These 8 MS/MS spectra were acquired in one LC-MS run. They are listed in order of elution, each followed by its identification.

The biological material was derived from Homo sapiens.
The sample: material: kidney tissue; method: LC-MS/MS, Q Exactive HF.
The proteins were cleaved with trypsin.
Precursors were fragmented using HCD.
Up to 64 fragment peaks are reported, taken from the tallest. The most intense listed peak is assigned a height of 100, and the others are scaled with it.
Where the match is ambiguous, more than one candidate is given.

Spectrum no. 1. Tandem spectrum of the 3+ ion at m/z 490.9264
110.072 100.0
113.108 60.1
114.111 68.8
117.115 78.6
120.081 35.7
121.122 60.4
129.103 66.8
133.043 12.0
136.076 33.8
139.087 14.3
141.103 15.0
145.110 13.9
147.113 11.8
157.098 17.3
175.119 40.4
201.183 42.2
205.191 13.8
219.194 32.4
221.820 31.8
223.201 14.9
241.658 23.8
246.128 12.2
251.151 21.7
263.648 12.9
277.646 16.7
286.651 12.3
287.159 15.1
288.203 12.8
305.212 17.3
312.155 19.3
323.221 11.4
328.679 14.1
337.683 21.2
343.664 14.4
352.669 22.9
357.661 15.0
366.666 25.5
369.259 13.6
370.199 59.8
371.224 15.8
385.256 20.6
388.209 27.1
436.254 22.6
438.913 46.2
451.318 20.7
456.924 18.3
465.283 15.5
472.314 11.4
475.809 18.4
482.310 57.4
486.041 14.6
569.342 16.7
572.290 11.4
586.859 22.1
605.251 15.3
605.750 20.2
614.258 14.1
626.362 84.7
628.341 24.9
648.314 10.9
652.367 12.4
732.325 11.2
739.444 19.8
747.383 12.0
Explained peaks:
imm. H 110.072
y6 626.362
b3-18 370.199
y4 482.310
y1 175.119
b3 388.209
b6^2+ 366.666
y4^2+ 241.658
b2 251.151
y3 385.256
y7 739.444
b5-18^2+ 277.646
y5 569.342
y4-17 465.283
b6-18^2+ 357.661
y2 288.203
b5^2+ 286.651
imm. C(cam) 133.043
b5 572.290
b6 732.325
Putative peptide: HLHPSC[Carbamidomethyl]LGSPPLR (secure)
Error: +0.8 ppm
Backbone bonds with an ion: 10 of 12

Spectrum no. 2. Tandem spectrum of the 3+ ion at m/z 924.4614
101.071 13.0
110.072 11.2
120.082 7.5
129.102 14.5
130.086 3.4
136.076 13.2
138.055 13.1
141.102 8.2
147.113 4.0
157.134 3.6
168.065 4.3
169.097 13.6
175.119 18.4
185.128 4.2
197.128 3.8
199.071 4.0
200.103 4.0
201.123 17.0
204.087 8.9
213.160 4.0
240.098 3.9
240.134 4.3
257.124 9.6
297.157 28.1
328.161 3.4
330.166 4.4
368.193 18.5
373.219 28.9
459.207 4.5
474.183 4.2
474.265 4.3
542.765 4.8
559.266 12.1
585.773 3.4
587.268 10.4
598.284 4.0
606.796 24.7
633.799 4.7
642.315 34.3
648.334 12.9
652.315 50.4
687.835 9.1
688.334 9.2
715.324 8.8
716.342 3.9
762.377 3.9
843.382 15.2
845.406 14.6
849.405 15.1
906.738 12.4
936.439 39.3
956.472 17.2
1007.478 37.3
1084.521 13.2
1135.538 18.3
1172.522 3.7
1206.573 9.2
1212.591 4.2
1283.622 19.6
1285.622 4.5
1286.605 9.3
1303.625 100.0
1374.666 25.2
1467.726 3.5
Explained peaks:
y13 1303.625
y13^2+ 652.315
y9 936.439
y10 1007.478
y3 373.219
PAQ internal 297.157
y14 1374.666
b11 1283.622
APAQ internal 368.193
y1 175.119
y11 1135.538
b8 956.472
b2 201.123
b7 843.382
y8 849.405
AP internal 169.097
b9 1084.521
imm. Q 101.071
y6 648.334
y11-18^2+ 559.266
b5 587.268
QQ internal 257.124
y13-17 1286.605
y12 1206.573
y14^2+ 13C 688.334
y14^2+ 687.835
b6 715.324
AP-28 internal 141.102
b4 459.207
y24^2+ 1285.622
b3 330.166
APA internal 240.134
y4 474.265
b10 1212.591
SEEQ internal 474.183
AL internal 185.128
QA internal 200.103
y7 762.377
AL-28 internal 157.134
b13 1467.726
QQA internal 328.161
Putative peptide: ISEEQQQLQQALAPAQASSNSSTPTR selected as M+1 (probable)
Backbone bonds with an ion: 22 of 25

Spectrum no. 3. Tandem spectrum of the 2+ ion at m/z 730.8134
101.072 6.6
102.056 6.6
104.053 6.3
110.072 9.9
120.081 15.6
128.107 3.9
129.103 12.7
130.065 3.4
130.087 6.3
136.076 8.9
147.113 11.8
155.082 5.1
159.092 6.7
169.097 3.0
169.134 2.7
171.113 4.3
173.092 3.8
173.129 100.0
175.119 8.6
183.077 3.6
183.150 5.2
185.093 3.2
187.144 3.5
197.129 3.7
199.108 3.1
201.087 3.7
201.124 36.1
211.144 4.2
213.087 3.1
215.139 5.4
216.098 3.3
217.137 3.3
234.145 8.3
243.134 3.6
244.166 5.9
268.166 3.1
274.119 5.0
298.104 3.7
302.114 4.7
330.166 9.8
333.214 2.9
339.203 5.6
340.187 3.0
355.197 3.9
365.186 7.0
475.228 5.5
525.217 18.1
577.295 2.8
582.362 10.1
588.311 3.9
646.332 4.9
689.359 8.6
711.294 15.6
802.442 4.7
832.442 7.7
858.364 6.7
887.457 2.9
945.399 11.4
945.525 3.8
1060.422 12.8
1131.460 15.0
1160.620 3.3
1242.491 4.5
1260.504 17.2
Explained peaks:
a2 173.129
b2 201.124
y4 525.217
y10 1260.504
y5 711.294
imm. F 120.081
y9 1131.460
y8 1060.422
y1-18 129.103
y1 147.113
y7 945.399
b3 330.166
y2 234.145
y3 365.186
y6 858.364
imm. W 159.092
imm. E 102.056
y1-17 130.087
imm. M 104.053
IE-28 internal 215.139
y10-18 1242.491
EA-28 internal 173.092
EA internal 201.087
EA-18 internal 183.077
IE internal 243.134
Putative peptide: SIEADSFWC[Carbamidomethyl]MSK (secure)
Error: +0.7 ppm
Backbone bonds with an ion: 10 of 11

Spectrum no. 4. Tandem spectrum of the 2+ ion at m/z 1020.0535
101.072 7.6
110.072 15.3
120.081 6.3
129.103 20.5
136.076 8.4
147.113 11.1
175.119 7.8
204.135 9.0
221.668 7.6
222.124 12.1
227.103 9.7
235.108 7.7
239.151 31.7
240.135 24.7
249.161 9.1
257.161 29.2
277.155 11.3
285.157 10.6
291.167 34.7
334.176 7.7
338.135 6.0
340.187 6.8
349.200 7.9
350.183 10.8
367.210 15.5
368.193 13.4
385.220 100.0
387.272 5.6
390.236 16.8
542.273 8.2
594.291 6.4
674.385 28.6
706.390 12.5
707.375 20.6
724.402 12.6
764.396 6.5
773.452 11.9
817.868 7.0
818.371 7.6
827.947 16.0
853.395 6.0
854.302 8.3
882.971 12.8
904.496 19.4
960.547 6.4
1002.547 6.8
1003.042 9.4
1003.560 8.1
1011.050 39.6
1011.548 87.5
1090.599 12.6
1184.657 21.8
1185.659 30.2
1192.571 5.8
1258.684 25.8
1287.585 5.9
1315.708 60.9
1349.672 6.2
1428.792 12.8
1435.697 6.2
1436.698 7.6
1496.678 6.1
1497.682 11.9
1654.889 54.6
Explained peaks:
b3 385.220
precursor-17^2+ 1011.548
y14 1315.708
y17 1654.889
precursor-18^2+ 1011.050
y3 291.167
b2-18 239.151
b2 257.161
y7 674.385
y13 1258.684
b2-17 240.135
b6-17 707.375
y1-18 129.103
y9 904.496
y4 390.236
y17^2+ 827.947
b3-18 367.210
b3-17 368.193
y18-18^2+ 882.971
y15 1428.792
y11 1090.599
b6 724.402
b6-18 706.390
y8 773.452
y1 147.113
GNL internal 285.157
PE internal 227.103
y2 204.135
y10 1003.560
a1 101.072
PEI internal 340.187
b7-17 764.396
b5-17 594.291
Putative peptide: QKQPEIGPASVMVGNLVSGK (secure)
Error: +2.1 ppm
Backbone bonds with an ion: 14 of 19

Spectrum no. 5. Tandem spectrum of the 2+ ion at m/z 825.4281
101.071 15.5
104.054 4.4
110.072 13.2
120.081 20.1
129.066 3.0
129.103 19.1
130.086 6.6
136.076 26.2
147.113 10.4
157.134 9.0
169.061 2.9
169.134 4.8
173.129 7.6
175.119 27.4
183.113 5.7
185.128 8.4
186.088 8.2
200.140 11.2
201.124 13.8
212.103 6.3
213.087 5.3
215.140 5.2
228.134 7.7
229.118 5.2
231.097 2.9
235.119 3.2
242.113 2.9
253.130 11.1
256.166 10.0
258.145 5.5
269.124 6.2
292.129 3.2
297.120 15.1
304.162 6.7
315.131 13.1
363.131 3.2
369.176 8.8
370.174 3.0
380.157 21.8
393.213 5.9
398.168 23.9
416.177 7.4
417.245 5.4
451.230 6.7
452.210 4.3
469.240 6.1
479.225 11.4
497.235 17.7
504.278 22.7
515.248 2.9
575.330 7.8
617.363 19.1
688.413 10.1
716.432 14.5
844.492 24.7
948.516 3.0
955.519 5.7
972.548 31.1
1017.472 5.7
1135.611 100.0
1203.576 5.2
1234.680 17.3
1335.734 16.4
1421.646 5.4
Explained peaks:
y9 1135.611
y8 972.548
y1 175.119
imm. Y 136.076
y7 844.492
b4-18 398.168
y4 504.278
y5 617.363
b5-18 497.235
y10 1234.680
y11 1335.734
imm. Q 101.071
b3-18 297.120
y6 716.432
TV internal 201.124
b3 315.131
QV-28 internal 200.140
GQ internal 186.088
QV internal 228.134
TV-28 internal 173.129
b4 416.177
y2 304.162
y8-17 955.519
TV-18 internal 183.113
y3 417.245
YQ internal 292.129
b2-18 169.061
b5 515.248
Putative peptide: EGQTVYQQVLSLER (secure)
Error: -0.2 ppm
Backbone bonds with an ion: 11 of 13

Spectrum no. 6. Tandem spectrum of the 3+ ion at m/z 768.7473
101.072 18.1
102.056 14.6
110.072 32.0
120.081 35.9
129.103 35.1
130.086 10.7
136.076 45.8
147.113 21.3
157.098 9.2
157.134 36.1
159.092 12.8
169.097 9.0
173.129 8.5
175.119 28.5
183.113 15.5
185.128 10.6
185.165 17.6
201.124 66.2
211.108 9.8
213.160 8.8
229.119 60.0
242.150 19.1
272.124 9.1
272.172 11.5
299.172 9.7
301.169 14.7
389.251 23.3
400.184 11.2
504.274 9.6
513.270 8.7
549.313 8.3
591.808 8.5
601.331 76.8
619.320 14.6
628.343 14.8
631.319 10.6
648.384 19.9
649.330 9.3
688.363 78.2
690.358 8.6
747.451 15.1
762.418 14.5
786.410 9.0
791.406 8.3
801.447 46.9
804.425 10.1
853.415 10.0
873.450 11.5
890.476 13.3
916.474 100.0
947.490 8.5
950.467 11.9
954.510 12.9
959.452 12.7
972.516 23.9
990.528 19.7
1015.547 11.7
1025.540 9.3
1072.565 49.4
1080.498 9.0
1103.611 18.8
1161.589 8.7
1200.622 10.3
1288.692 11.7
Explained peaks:
y8 916.474
y6 688.363
y5 601.331
a2 201.124
b2 229.119
y10 1072.565
y7 801.447
GV-28 internal 129.103
imm. H 110.072
y1 175.119
b9-18 972.516
y3 389.251
b9 990.528
LQ internal 242.150
b10 1103.611
imm. Q 101.072
VL-28 internal 185.165
y5^2+ 301.169
a1 102.056
precursor-18^3+ 762.418
b12 1288.692
y9 1015.547
b8-18 873.450
QGVD internal 400.184
y11 1200.622
b7 804.425
b2-18 211.108
LQG internal 299.172
y4 504.274
PEHVSV internal 649.330
GV internal 157.098
GVD internal 272.124
b7-18 786.410
VL internal 213.160
y11-18^2+ 591.808
Putative peptide: EVLPEHVSVLQGVDLSPDITR selected as M+1 (probable)
Backbone bonds with an ion: 13 of 20

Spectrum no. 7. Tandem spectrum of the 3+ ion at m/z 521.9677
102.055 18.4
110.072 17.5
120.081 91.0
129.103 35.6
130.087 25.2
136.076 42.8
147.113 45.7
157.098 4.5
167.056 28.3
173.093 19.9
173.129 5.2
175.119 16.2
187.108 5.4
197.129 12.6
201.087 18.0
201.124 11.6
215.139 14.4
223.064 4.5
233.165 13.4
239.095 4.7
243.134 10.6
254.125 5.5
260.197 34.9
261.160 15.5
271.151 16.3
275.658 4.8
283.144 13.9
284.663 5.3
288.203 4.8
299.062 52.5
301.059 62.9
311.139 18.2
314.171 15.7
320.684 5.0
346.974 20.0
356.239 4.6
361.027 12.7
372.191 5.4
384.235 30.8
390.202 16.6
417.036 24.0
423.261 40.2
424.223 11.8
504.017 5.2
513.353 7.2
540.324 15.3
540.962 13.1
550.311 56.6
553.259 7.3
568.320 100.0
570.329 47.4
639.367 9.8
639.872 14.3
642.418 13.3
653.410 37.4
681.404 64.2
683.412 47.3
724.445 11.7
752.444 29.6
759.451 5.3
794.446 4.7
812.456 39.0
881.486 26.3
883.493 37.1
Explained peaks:
b5 568.320
imm. F 120.081
b6 681.404
b5-18 550.311
y4 570.329
y5 683.412
y1 147.113
imm. Y 136.076
y3 423.261
y6 812.456
a6 653.410
y7 883.493
y1-18 129.103
y2 260.197
b3 384.235
b7 752.444
b8 881.486
y1-17 130.087
AE-28 internal 173.093
imm. E 102.055
FY internal 311.139
AE internal 201.087
ELF internal 390.202
b2 271.151
LAE internal 314.171
LF internal 261.160
a5 540.324
EL-28 internal 215.139
FY-28 internal 283.144
LF-28 internal 233.165
LFY internal 424.223
a7 724.445
SL internal 201.124
EL internal 243.134
b2-17 254.125
ELF-18 internal 372.191
b5^2+ 284.663
SL-28 internal 173.129
b5-18^2+ 275.658
y6-18 794.446
a3 356.239
Putative peptide: NRIPSLAELFYLK (secure)
Error: -0.5 ppm
Backbone bonds with an ion: 10 of 12

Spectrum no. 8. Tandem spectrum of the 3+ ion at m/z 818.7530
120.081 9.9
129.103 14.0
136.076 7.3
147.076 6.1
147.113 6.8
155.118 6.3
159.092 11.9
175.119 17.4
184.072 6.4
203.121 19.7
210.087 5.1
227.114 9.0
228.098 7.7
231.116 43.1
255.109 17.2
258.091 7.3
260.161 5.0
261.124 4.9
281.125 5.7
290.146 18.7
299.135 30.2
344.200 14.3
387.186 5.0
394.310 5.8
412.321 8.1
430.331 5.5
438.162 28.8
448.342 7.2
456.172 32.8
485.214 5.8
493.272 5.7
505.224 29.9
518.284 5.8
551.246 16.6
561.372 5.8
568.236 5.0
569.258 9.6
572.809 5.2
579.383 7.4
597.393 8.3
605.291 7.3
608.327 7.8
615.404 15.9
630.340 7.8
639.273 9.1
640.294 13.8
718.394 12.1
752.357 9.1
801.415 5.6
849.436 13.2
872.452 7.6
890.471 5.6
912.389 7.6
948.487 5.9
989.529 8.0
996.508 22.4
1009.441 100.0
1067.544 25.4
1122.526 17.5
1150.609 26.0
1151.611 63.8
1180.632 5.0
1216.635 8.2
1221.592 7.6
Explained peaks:
y8 1009.441
b2 231.116
y8^2+ 505.224
a2 203.121
y2 290.146
y9 1122.526
y1 175.119
b3 344.200
y6 752.357
y5 639.273
y7 912.389
y10 1221.592
PYSSGI internal 605.291
imm. Y 136.076
b9 948.487
y14-18^2+ 801.415
y4 568.236
Putative peptide: VMLPYSSGILTAVLPC[Carbamidomethyl]LAYDDR (secure)
Error: +1.5 ppm
Backbone bonds with an ion: 12 of 21